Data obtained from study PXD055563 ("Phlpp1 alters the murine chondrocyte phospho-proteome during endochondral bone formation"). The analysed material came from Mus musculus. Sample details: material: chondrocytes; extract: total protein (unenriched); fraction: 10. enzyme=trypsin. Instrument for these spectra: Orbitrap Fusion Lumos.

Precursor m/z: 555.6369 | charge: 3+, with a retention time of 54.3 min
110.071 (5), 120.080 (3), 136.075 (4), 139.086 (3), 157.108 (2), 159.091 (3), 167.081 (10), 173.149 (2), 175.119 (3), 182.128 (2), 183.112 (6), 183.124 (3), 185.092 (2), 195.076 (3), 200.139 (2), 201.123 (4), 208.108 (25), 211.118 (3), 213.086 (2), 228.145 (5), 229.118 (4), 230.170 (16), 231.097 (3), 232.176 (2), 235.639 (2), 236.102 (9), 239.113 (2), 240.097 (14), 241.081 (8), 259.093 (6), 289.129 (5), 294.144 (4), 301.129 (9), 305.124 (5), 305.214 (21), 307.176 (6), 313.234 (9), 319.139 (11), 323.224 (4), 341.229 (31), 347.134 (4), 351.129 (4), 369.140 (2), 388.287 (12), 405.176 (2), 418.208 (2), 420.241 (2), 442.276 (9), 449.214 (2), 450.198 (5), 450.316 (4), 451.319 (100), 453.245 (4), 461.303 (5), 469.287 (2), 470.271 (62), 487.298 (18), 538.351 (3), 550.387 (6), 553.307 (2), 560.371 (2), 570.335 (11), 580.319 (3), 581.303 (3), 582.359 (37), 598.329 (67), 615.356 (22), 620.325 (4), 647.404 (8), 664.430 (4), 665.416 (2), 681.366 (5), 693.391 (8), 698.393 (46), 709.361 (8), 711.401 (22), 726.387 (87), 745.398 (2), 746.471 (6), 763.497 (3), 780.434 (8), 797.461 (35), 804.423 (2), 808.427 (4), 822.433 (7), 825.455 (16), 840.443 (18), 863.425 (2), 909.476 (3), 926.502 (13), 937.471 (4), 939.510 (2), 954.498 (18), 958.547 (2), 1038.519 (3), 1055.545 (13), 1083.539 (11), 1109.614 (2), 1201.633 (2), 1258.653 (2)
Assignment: RALEQQVEEMK[TMTpro]
Confidence: 99%
Competing matches: none in contention
Formula: C64[13C]7H122N18[15N]2O23S
Monoisotopic mass: 1663.8888 Da
Intensity explained: 69%
Bonds covered: 9 of 10
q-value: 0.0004
Protein: Myosin-9 (Myh9, Q8VDD5)
Neutral mass: 1663.889 Da
What each peak is:
201.123  int(VE-CO)
211.118  b2-NH3
228.145  b2
229.118  int(VE)
231.097  int(EE-CO)
235.639  b4^2
241.081  int(EE-H2O)
259.093  int(EE)
305.214  intact tag
313.234  a3
341.229  b3
442.276  a4
451.319  y1
453.245  b4-NH3
470.271  b4
570.335  a5
580.319  b5-H2O
581.303  b5-NH3
582.359  y2
598.329  b5
693.391  y3-H2O
698.393  a6
709.361  b6-NH3
711.401  y3
726.387  b6
797.461  a7
808.427  b7-NH3
822.433  y4-H2O
825.455  b7
840.443  y4
926.502  a8
937.471  b8-NH3
939.510  y5
954.498  b8
1055.545  a9
1083.539  b9